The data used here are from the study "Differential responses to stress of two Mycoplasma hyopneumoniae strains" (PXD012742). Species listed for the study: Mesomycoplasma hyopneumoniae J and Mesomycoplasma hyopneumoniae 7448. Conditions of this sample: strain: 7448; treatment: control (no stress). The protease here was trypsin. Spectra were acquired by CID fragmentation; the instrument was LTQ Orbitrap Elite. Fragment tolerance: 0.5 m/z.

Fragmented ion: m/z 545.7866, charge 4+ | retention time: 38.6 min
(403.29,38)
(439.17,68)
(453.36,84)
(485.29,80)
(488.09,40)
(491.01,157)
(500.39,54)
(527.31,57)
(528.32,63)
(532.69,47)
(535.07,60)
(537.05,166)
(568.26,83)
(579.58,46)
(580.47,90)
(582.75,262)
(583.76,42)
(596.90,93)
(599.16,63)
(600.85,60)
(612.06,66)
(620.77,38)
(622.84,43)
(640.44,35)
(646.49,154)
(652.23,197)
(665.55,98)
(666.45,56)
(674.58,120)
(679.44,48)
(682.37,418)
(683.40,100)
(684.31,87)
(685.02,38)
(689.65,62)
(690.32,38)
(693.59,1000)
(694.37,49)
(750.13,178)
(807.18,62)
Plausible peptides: {"LLKSYDLFKNYLNEYEK": "99%"}
PTMs: none; Elemental formula: C103H154N22O30; Theoretical neutral mass: 2179.1201 Da; Error: -1.3 ppm; Share of listed intensity explained: 61%; Cleavages seen: 10 of 16; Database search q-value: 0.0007; Protein match: Putative P216 surface protein (MHJ_0493, Q4A9J2); Neutral mass: 2179.117 Da; Order taken from the database: K3-S4, Y5-L7, Y15-K17
Fragment annotation:
(403.29,38) unassigned
(439.17,68) y3
(453.36,84) unassigned
(485.29,80) unassigned
(488.09,40) unassigned
(491.01,157) b8++
(500.39,54) unassigned
(527.31,57) unassigned
(528.32,63) unassigned
(532.69,47) unassigned
(535.07,60) unassigned
(537.05,166) y8++
(568.26,83) y4
(579.58,46) unassigned
(580.47,90) y13+++
(582.75,262) unassigned
(583.76,42) unassigned
(596.90,93) unassigned
(599.16,63) unassigned
(600.85,60) y9++
(612.06,66) b10++
(620.77,38) unassigned
(622.84,43) unassigned
(640.44,35) unassigned
(646.49,154) unassigned
(652.23,197) y15+++
(665.55,98) unassigned
(666.45,56) unassigned
(674.58,120) y10++
(679.44,48) unassigned
(682.37,418) y5
(683.40,100) y5 isotope
(684.31,87) unassigned
(685.02,38) unassigned
(689.65,62) unassigned
(690.32,38) unassigned
(693.59,1000) b11++
(694.37,49) unassigned
(750.13,178) b12++
(807.18,62) b13++